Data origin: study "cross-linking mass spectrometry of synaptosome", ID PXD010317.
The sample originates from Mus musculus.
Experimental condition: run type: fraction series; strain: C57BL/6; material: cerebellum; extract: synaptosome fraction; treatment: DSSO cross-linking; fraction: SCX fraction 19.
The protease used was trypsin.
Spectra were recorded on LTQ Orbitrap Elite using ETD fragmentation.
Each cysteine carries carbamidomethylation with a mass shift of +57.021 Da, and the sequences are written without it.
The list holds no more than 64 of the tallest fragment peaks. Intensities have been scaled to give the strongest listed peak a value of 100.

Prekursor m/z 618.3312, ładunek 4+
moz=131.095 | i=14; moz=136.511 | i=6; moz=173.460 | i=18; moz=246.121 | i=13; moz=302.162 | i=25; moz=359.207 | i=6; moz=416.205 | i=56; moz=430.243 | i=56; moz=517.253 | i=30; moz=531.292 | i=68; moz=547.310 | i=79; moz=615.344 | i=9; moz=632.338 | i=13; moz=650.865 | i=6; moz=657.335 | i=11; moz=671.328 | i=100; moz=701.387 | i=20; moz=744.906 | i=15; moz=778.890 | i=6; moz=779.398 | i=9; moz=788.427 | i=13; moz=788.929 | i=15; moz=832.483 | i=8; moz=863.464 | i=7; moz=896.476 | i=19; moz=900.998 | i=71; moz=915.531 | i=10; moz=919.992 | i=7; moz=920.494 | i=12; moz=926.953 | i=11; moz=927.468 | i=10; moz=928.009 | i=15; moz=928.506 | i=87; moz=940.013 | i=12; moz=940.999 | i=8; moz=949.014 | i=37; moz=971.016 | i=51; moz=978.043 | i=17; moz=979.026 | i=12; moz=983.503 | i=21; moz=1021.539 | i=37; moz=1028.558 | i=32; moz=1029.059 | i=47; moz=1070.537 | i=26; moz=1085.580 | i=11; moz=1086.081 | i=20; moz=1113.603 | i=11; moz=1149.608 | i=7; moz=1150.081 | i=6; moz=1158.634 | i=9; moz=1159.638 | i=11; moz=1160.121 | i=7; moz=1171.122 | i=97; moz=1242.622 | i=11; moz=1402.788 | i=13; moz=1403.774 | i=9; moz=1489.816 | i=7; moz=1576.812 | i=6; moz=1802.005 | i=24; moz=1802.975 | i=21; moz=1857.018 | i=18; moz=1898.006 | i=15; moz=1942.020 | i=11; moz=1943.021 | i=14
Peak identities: {"y5": 547.310, "y8": 832.483, "z1": 131.095, "z2": 246.121, "z3": 359.207, "z4": 430.243, "z5": 531.292, "z6": 632.338, "z9": 915.531, "z12": 1158.634, "z13 2+": 615.344, "z14 2+": 650.865, "z15 2+": 701.387, "z16 2+": 744.906, "z17 2+": 788.427, "z19 2+": 900.998, "z21 2+": 978.043, "z22 2+": 1028.558, "z23 2+": 1085.580, "c2": 302.162, "c3": 416.205, "c4": 517.253, "c6": 671.328, "c8": 896.476, "c9": 983.503, "c10": 1070.537, "c12": 1242.622, "c13 2+": 657.335, "c16 2+": 778.890, "c19 2+": 920.494, "c20 2+": 971.016, "c21 2+": 1021.539, "c23 2+": 1113.603, "c24 2+": 1171.122, "z15+H": 1402.788, "z16+H": 1489.816, "z19+H": 1802.005, "c16 2+ isotope": 779.398, "z17 2+ isotope": 788.929, "z22 2+ isotope": 1029.059, "z23 2+ isotope": 1086.081, "z12 isotope": 1159.638}
First choice: HFNTGPKPSSTAAGVSVIATTALDK (99%)
Modifications: none; Calculated mass: 2469.2864 Da; Matched intensity: 77%; Protein: Serine/threonine-protein kinase DCLK1 (Dclk1, Q9JLM8); Protein positions: 684-708; Organism: Mus musculus; Neutral mass: 2469.296 Da